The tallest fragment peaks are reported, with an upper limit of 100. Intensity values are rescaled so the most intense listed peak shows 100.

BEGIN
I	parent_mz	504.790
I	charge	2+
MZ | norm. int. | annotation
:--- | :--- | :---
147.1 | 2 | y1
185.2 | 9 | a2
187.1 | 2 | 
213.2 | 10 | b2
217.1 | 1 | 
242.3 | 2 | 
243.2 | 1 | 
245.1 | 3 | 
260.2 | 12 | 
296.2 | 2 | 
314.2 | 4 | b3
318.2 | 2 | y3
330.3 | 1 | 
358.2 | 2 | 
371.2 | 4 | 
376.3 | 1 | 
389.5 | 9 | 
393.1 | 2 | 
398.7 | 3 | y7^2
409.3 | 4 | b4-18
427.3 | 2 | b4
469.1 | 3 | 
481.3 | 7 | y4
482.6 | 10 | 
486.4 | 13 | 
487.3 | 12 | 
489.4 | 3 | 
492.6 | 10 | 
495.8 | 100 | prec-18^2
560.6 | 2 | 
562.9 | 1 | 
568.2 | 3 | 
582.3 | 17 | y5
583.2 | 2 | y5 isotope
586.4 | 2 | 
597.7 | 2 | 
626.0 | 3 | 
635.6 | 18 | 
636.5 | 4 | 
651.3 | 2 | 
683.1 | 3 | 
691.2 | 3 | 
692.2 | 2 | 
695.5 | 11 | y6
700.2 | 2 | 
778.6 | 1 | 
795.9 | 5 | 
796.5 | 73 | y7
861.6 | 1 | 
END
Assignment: LVTITYNGK (confidence 99%)
Modified residues: none
Intensity explained: 62%
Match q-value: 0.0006
Source protein: Probable cytosol aminopeptidase (ampA, A0A0H3K700)
Position in protein: 239-247
Taxon: Staphylococcus aureus
Order not fixed by the main ion series: L1-V2, N7-G8

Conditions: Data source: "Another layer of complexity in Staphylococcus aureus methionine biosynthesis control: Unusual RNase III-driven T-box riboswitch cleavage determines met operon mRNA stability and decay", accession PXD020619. Derived from Staphylococcus aureus subsp. aureus str. Newman. Sample details: strain: Newman; material: cells; medium: chemically defined medium without methionine; treatment: methionine addition after methionine deprivation; dose: 10 mM methionine. Cleaved with trypsin. MS2 resolution: low (0.5 m/z tolerance).